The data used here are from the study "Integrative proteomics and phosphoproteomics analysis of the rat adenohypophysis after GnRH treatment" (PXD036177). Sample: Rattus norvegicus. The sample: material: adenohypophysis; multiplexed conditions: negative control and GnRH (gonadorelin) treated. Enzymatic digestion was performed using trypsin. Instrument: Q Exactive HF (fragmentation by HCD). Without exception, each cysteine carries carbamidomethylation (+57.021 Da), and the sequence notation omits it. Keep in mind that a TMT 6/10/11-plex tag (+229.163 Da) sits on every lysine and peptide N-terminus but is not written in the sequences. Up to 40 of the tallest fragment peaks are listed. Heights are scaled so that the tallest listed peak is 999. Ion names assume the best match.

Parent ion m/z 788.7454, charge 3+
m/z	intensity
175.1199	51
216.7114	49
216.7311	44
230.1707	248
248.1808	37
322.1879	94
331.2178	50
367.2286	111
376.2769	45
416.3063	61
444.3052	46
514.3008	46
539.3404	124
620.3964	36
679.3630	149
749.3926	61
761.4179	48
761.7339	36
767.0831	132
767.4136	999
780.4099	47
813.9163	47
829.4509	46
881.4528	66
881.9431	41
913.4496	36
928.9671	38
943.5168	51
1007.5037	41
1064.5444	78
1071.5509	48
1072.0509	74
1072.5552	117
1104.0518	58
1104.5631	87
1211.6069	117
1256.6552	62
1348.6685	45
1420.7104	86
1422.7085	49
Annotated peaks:
m/z 376.28: y1 +K
m/z 539.34: y2 +Y
m/z 679.36: y7++
m/z 813.92: y10++ +GPD
m/z 331.22: b1 +T
m/z 444.31: b2 +I
m/z 1007.50: b7
m/z 913.45: b12++
m/z 943.52: b7-CH4SO
m/z 416.31: a2
m/z 767.41: prec-CH4SO+++
m/z 230.17: tag ion
What it could be:
1. TIM(ox)FGPDKCGEDYK	moderate, 80%